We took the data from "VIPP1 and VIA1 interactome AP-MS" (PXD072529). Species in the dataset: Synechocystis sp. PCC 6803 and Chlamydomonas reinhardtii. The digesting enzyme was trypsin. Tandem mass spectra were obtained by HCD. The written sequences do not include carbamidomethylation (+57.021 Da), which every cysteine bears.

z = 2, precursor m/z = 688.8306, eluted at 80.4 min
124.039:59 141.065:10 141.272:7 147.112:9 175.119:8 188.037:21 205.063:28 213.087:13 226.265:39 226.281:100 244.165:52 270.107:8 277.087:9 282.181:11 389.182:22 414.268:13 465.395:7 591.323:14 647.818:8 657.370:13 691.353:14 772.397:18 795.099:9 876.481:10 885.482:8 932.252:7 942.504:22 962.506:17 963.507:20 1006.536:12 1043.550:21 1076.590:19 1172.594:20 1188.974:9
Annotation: 141.065 b2-CH4SO, 147.112 y1, 205.063 b2, 244.165 y2, 270.107 b3-CH4SO, 414.268 y4, 657.370 y6, 772.397 y7, 885.482 y8, 942.504 y9, 1043.550 y10, 1172.594 y11
Sequence: GM(+15.99)ETGLDGWGLPK
Est. probability: 99%
Not ruled out: none in contention
Modifications: oxidation on M2; Chemical formula: C60H93N15O20S; Calculated monoisotopic mass: 1375.6442 Da; Mass error: +1.8 ppm; Share of listed intensity explained: 34%; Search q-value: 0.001; Source protein: Carbamoyl phosphate synthase arginine-specific large chain, chloroplastic (CHLRE_08g358580v5, A0A2K3DGA4); Organism: Chlamydomonas reinhardtii; Neutral mass: 1375.647 Da